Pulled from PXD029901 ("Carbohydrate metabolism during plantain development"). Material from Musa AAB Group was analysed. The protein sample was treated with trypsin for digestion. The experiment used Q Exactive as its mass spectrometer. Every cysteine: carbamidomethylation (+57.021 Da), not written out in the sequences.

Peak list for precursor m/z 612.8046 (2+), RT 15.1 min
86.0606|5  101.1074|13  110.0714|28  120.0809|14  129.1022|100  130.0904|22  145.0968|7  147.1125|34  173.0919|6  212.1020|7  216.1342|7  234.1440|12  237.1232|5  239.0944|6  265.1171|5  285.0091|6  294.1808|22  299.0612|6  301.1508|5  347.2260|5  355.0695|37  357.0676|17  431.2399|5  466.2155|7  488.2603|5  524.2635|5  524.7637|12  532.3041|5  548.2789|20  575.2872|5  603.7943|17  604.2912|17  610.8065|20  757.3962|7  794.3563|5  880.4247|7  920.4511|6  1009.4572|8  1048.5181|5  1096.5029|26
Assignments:
147.1125,y1
294.1808,y2
431.2399,y3
488.2603,y4
880.4247,y8
1096.5029,y10
216.1342,b2
794.3563,b8
466.2155,b9++
129.1022,y1-H2O
101.1074,a1
603.7943,parent-H2O++
604.2912,parent-NH3++
110.0714,immonium H
120.0809,immonium F
Candidate: KSEGTYAGHFK (confidence 99%)
PTMs: none; Share of listed intensity explained: 56%; Bond coverage: 7 of 10; Protein match: Pyrophosphate--fructose 6-phosphate 1-phosphotransferase subunit beta (PFP-BETA, A0A804JR85); Location: 419-429; Observed mass: 1223.595 Da